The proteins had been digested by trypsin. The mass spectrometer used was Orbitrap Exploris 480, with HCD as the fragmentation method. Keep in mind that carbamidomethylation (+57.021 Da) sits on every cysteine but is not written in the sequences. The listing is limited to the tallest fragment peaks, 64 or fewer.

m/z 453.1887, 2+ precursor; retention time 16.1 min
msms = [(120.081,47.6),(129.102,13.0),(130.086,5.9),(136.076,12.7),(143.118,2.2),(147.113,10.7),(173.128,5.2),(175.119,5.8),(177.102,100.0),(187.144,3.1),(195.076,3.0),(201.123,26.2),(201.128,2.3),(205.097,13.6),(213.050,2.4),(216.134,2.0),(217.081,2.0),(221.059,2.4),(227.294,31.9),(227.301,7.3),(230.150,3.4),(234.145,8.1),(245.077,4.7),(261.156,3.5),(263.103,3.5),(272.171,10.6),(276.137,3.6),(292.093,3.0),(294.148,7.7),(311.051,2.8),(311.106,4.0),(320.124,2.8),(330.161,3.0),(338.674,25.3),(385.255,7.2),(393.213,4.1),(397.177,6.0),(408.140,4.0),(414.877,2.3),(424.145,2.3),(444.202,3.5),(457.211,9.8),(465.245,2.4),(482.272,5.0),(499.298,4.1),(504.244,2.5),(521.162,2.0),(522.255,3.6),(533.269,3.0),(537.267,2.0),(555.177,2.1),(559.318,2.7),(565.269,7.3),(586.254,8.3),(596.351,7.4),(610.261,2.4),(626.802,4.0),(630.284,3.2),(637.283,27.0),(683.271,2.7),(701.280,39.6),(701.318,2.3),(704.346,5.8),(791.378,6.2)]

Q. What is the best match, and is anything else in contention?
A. {"GFDEYM(ox)K": "secure, 99%"}

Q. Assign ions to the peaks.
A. {"147.113": "y1", "294.148": "y2", "457.211": "y3", "586.254": "y4", "701.280": "y5", "205.097": "b2", "320.124": "b3", "129.102": "y1-H2O", "130.086": "y1-NH3", "230.150": "y2-CH4SO", "276.137": "y2-H2O", "393.213": "y3-CH4SO", "522.255": "y4-CH4SO", "637.283": "y5-CH4SO", "683.271": "y5-H2O", "177.102": "a2", "217.081": "internal DE-CO", "245.077": "internal DE", "263.103": "internal FD", "311.106": "internal YM(ox)", "408.140": "internal DEY", "555.177": "internal DEYM(ox)", "120.081": "imm F", "136.076": "imm Y"}

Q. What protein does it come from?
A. Fatty acid-binding protein 5 (FABP5, Q01469), residues 18 to 24.